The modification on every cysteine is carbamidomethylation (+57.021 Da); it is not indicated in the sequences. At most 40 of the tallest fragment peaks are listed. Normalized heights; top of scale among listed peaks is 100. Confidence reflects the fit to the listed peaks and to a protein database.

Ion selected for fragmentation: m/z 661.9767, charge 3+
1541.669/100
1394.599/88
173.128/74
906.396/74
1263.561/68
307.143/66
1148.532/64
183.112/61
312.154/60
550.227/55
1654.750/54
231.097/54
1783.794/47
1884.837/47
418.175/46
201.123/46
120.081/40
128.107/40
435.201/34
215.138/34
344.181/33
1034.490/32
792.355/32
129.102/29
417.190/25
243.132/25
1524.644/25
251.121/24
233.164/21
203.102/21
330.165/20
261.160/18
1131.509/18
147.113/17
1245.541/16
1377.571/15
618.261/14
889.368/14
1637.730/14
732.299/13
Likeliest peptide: VTELFMDNKNELDQCK
Estimated probability: 99%
Bonds covered: 14 of 15
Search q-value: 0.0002
Measured neutral mass: 1982.908 Da
Peak labels:
| m/z | ion |
|---|---|
| 120.081 | F immonium |
| 129.102 | y1-H2O |
| 147.113 | y1 |
| 173.128 | a2 |
| 183.112 | b2-H2O |
| 201.123 | b2 |
| 203.102 | internal TE-CO |
| 215.138 | internal EL-CO |
| 231.097 | internal TE |
| 233.164 | internal LF-CO |
| 243.132 | internal EL |
| 261.160 | internal LF |
| 307.143 | y2 |
| 312.154 | b3-H2O |
| 330.165 | b3 |
| 344.181 | internal TEL |
| 417.190 | y3-H2O |
| 418.175 | y3-NH3 |
| 435.201 | y3 |
| 550.227 | y4 |
| 792.355 | y6 |
| 889.368 | y7-NH3 |
| 906.396 | y7 |
| 1034.490 | y8 |
| 1131.509 | y9-NH3 |
| 1148.532 | y9 |
| 1245.541 | y10-H2O |
| 1263.561 | y10 |
| 1377.571 | y11-NH3 |
| 1394.599 | y11 |
| 1524.644 | y12-NH3 |
| 1541.669 | y12 |
| 1637.730 | y13-NH3 |
| 1654.750 | y13 |
| 1783.794 | y14 |
| 1884.837 | y15 |

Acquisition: Cleaved with trypsin. Data were collected on Orbitrap Fusion Lumos.